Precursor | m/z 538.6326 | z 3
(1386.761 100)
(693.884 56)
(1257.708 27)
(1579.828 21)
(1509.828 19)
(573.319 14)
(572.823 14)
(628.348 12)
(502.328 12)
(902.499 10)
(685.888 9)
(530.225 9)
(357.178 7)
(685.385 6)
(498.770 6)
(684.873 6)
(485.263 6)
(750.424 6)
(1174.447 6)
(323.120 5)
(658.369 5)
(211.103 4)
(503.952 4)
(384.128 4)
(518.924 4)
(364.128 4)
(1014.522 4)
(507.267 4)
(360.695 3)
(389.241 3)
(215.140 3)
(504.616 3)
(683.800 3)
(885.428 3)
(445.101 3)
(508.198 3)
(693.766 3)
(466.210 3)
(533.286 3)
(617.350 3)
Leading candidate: NIEIIEREDLITR
Confidence in the match: 99%
Not ruled out: n/a
Mass error: -1.5 ppm | Cleavages seen: 7 of 12 | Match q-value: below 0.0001 | Protein match: Acetyl ornithine aminotransferase (CCNA_03233, A0A0H3CBV1) | Residues the ladder does not order: I5-E6, R7-E8, L10-R13
Marked peaks:
502.33 → y(4)
617.35 → y(5)
902.50 → y(7)
572.82 → y(9)^2+
1257.71 → y(10)
1386.76 → y(11)
693.88 → y(11)^2+
750.42 → y(12)^2+
357.18 → b(3)
1014.52 → y(8)-NH3
507.27 → y(8)-H2O^2+
684.87 → y(11)-H2O^2+
215.14 → int IT
485.26 → int EIIE

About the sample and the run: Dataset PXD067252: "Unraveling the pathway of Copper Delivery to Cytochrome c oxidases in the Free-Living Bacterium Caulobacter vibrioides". The origin of the sample is Caulobacter vibrioides NA1000. Sample details: strain: NA1000; material: whole cells. Digestion: trypsin. Acquisition instrument: timsTOF Pro.